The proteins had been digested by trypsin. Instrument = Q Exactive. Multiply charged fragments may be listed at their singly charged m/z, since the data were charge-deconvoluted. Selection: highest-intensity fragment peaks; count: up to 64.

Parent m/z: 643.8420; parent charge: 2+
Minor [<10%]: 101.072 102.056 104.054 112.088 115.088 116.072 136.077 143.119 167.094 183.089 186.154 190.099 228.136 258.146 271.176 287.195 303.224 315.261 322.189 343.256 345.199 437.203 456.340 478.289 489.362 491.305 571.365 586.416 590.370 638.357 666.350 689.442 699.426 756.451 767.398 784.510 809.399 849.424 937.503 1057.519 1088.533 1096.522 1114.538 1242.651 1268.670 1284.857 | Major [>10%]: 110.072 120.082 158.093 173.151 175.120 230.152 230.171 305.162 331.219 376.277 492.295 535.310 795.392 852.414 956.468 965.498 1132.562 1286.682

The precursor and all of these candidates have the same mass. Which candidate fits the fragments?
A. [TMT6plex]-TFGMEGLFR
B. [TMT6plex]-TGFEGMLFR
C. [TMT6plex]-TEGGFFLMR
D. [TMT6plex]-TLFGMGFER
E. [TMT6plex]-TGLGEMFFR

[TMT6plex]-TFGMEGLFR (A). b and y ions that find a matching peak: 12 for A, 7 for B, 3 for C, 3 for D and 5 for E.

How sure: almost certain
Fragment assignments: Imm-E = 102.056 | Imm-M = 104.054 | Imm-R-NH3 = 112.088 | Imm-F = 120.082 | y1-NH3 = 158.093 | y1 = 175.120 | intact tag = 230.171 | a1 = 303.224 | y2-NH3 = 305.162 | y2 = 322.189 | b1 = 331.219 | b2 = 478.289 | y4 = 492.295 | b3 = 535.310 | a4 = 638.357 | b4 = 666.350 | a5 = 767.398 | b5 = 795.392 | y7 = 809.399 | b6 = 852.414 | a7 = 937.503 | y8 = 956.468 | b7 = 965.498 | parent = 1286.682